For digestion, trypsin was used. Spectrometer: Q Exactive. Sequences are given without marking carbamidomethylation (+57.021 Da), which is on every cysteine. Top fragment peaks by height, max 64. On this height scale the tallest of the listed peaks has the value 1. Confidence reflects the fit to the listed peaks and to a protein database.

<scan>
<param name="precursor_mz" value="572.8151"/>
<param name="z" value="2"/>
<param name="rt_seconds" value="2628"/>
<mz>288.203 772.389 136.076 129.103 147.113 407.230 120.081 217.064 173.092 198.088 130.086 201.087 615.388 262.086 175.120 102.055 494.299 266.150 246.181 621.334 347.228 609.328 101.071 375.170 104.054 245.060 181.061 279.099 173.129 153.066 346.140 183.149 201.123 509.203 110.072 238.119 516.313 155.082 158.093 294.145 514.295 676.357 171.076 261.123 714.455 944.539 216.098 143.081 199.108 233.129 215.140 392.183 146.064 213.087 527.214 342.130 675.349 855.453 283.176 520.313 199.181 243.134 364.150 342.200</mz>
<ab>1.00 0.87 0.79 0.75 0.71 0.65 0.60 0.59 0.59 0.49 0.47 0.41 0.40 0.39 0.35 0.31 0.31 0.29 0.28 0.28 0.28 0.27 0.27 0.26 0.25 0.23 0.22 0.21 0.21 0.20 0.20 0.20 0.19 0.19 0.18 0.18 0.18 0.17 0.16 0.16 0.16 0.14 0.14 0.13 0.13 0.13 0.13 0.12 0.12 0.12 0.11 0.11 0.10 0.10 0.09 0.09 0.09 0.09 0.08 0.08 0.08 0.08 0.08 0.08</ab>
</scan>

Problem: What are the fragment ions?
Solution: 102.055 is Imm-E; 158.093 is y1-NH3; 173.092 is a2; 175.120 is y1; 201.087 is b2; 288.203 is y2; 516.313 is y4; 615.388 is y5; 714.455 is y6; 944.539 is y8

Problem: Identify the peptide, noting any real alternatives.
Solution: AEETVVLDLR 99%
Probable second peptide in the scan: M(ox)NIYDFTVK, 2+, precursor 573.78. Ions: 147.113 is y1; 246.181 is y2; 262.086 is b2; 347.228 is y3; 375.170 is b3; 494.299 is y4; 609.328 is y5; 772.389 is y6